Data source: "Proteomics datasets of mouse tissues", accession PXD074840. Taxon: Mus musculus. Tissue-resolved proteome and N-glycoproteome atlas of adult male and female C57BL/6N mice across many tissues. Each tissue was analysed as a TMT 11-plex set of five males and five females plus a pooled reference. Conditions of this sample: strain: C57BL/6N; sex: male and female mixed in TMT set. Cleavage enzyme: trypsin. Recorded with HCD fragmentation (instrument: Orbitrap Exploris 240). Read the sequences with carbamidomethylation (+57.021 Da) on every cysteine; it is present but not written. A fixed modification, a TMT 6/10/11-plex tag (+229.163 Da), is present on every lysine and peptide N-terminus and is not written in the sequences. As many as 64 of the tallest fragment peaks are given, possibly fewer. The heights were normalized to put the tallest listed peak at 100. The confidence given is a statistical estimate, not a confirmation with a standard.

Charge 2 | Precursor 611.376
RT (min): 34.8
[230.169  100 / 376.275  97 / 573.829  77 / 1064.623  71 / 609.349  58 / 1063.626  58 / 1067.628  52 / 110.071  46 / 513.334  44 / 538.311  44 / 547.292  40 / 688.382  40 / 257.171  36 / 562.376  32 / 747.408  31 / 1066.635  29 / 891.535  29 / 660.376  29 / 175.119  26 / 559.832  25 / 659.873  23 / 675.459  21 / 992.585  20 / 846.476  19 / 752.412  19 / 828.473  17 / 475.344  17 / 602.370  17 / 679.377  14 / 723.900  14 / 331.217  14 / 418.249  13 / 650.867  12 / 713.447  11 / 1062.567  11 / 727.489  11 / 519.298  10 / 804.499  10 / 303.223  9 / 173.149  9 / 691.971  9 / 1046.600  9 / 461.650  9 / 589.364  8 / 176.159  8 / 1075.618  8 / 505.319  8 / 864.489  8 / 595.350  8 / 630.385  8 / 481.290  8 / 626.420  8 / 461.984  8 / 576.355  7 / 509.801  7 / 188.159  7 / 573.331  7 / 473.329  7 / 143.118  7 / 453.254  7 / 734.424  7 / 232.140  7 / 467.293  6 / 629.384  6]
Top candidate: TSELSVK
Estimated confidence: very strong, 99%
PTMs: only the fixed ones | Bonds covered: 6 of 6 | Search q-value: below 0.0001 | Precursor neutral mass: 1220.737 Da | Order not fixed by the main ion series: none
Fragment matches:
230.169 cleaved tag
303.223 a1
331.217 b1
376.275 y1
418.249 b2
475.344 y2
519.298 a3
547.292 b3
562.376 y3
602.370 prec-H2O^2
660.376 b4
675.459 y4
747.408 b5
804.499 y5
828.473 b6-H2O
846.476 b6
891.535 y6